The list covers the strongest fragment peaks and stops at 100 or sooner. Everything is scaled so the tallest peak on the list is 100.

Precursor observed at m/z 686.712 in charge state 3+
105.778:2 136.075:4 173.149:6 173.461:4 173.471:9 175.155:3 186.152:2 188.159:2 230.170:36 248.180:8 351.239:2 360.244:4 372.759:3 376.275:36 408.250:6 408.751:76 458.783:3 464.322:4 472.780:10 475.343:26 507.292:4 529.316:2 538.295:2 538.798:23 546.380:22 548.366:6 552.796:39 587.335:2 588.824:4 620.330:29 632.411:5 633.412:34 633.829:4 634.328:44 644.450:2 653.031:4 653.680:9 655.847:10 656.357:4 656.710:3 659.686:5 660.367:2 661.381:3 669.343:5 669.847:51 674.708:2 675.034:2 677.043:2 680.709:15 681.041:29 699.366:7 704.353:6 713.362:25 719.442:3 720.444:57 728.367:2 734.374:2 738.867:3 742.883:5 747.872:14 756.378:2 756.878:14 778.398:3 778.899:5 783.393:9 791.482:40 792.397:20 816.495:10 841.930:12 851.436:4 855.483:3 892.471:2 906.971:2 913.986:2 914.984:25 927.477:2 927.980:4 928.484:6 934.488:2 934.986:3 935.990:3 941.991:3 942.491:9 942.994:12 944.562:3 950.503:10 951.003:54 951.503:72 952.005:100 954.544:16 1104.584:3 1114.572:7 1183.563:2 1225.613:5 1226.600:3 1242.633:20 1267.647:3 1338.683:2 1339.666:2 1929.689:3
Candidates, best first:
1. [+229.1629]-K[+229.1629]GD[+57.0215]QC[+57.0215]YASSAVK[+229.1629], 75%
Measured neutral mass: 2057.114 Da
Annotation:
- 376.275: y1
- 475.343: y2
- 546.380: y3
- 633.412: y4
- 720.444: y5
- 791.482: y6
- 954.544: y7
- 1114.572: y8
- 1242.633: y9
- 644.450: b2
- 816.495: b3
- 408.751: b3²⁺
- 944.562: b4
- 472.780: b4²⁺
- 1104.584: b5
- 552.796: b5²⁺
- 1267.647: b6
- 634.328: b6²⁺
- 1338.683: b7
- 669.847: b7²⁺
- 713.362: b8²⁺
- 756.878: b9²⁺
- 792.397: b10²⁺
- 841.930: b11²⁺
- 1225.613: y9-NH3
- 704.353: b8-H2O²⁺
- 747.872: b9-H2O²⁺
- 783.393: b10-H2O²⁺
- 680.709: precursor-H2O³⁺
- 681.041: precursor-NH3³⁺
- 136.075: immonium Y
- 230.170: tag ion

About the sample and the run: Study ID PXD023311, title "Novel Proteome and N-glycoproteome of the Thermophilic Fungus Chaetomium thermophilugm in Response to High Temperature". The material is from Thermochaetoides thermophila. Sample conditions: strain: CGMCC 3.17990; material: mycelium; medium: CCM medium; time: 3 days growth; temperature: 30, 50 and 55 °C mixed in one TMT set; fraction: 9. The protein sample was treated with trypsin for digestion. Fragment spectra were generated by HCD and measured on Q Exactive Plus.